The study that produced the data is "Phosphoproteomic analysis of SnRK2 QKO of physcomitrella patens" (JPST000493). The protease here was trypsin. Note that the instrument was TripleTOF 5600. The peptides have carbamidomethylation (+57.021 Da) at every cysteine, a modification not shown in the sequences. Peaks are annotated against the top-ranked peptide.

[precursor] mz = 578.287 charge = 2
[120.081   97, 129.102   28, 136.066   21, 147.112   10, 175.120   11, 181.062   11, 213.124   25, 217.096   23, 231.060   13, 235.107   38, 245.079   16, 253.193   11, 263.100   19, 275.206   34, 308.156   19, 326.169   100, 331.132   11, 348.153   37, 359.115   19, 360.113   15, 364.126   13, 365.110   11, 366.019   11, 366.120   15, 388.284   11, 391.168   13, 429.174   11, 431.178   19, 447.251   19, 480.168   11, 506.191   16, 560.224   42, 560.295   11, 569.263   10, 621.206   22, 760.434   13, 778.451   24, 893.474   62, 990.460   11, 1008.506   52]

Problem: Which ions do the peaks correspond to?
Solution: 120.08 F immonium, 129.10 y1-18, 147.11 y1, 231.06 int. DD, 235.11 a2, 263.10 b2, 275.21 y2, 360.11 b3-18, 388.28 y3, 621.21 b5, 760.43 y6-18, 778.45 y6, 893.47 y7, 1008.51 y8

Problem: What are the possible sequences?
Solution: FDDENFIKK
How sure: 0.99
Competing matches: none

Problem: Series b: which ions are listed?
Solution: b2 and b5.

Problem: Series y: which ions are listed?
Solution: y1, y2, y3, y6, y7 and y8.